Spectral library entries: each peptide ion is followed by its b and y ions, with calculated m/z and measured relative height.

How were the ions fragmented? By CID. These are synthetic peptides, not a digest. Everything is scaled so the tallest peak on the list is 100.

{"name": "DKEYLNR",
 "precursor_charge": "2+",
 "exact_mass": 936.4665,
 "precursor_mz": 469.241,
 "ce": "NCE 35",
 "ions": [[763.362, 5, "b6"], [694.352, 95, "y5"], [649.319, 8, "b5"], [565.309, 71, "y4"], [536.235, 11, "b4"], [411.727, 100, "y6²⁺"], [402.246, 24, "y3"], [382.185, 6, "b6²⁺"], [373.172, 27, "b3"], [347.680, 2, "y5²⁺"], [289.162, 13, "y2"], [244.129, 44, "b2"], [175.119, 10, "y1"]]}

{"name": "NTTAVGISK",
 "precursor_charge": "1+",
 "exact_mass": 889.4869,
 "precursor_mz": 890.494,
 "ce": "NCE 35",
 "ions": [[776.451, 16, "y8"], [744.389, 22, "b8"], [675.404, 40, "y7"], [657.357, 55, "b7"], [574.356, 43, "y6"], [544.273, 25, "b6"], [503.319, 68, "y5"], [487.251, 17, "b5"], [404.250, 100, "y4"], [388.183, 18, "b4"], [347.229, 10, "y3"], [317.146, 2, "b3"]]}

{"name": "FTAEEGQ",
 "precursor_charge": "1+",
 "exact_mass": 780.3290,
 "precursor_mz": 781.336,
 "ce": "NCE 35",
 "ions": [[635.267, 88, "b6"], [634.268, 4, "y6"], [578.246, 100, "b5"], [533.220, 59, "y5"], [462.183, 15, "y4"], [449.203, 31, "b4"], [333.140, 19, "y3"], [320.160, 3, "b3"], [249.123, 2, "b2"]]}

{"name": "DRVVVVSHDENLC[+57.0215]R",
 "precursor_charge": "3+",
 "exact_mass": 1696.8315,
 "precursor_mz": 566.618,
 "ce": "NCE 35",
 "ions": [[1030.437, 10, "y8"], [943.405, 12, "y7"], [892.500, 2, "b8"], [806.346, 100, "y6"], [762.367, 8, "b13²⁺"], [755.441, 57, "b7"], [713.859, 12, "y12²⁺"], [691.319, 57, "y5"], [682.352, 8, "b12²⁺"], [668.409, 53, "b6"], [664.325, 2, "y11²⁺"], [625.810, 12, "b11²⁺"], [614.791, 4, "y10²⁺"], [569.341, 25, "b5"], [568.788, 4, "b10²⁺"], [515.722, 29, "y8²⁺"], [472.206, 33, "y7²⁺"], [448.234, 14, "y3"], [446.754, 12, "b8²⁺"]]}